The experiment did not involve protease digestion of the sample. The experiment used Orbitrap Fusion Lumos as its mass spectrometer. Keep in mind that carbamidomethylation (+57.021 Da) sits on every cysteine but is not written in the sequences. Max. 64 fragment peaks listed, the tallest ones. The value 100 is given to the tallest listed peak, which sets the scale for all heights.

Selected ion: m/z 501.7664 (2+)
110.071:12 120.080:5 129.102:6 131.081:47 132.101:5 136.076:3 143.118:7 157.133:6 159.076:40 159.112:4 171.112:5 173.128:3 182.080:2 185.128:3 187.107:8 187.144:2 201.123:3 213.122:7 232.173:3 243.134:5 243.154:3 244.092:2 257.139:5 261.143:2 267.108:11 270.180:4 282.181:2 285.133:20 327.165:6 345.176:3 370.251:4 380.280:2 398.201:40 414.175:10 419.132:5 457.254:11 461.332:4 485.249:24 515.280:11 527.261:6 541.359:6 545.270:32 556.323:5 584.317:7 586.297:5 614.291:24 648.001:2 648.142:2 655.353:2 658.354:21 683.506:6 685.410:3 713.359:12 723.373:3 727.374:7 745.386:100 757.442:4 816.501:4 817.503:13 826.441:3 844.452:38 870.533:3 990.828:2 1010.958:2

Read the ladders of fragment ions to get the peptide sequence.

The precursor m/z of 501.7664 at charge 2+ translates to a neutral mass of 1001.518 Da.

y-ion ladder, read starting at the C-terminus, from H2O plus a proton (19.018):
y1 132.101: +113.083 = L/I
y2 261.143: +129.042 = E
y3 398.201: +137.058 = H
y4 545.270: +147.069 = F
y5 658.354: +113.084 = L/I
y6 745.386: +87.032 = S
y7 844.452: +99.066 = V
Beyond the last y ion, up to the whole peptide (MH+): 158.07 = perhaps A + S, or G + T (order unknown)

b ladder (N-terminus first), start = proton (1.007):
b2 159.076: +158.069 = perhaps A + S, or G + T (order unknown)
b4 345.176: +186.100 = perhaps S + V (order unknown)

From these steps alone: (158.069 Da)VSLFHEL. L = Leu or Ile.

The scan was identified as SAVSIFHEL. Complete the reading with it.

- SA: calculated 158.069, observed 158.069
Peptide mass: 1001.518 Da (calculated).

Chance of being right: 0.99
Fragment matches:
ion	m/z
y1 +L	132.101
y2 +E	261.143
y3 +H	398.201
y4 +F	545.270
y5 +I	658.354
y6 +S	745.386
y7 +V	844.452
b2 +SA	159.076
b4 +VS	345.176
y2-H2O	243.134
y4-H2O	527.261
y6-H2O	727.374
y7-H2O	826.441
b4-H2O	327.165
a2	131.081
internal AV-CO	143.118
internal VS-CO	159.112
internal AV	171.112
internal SI-CO	173.128
internal VS	187.107
internal SI	201.123
internal FH-CO	257.139
internal HE	267.108
internal FH	285.133
internal FHE	414.175
internal SIFH	485.249
imm H	110.071
imm F	120.080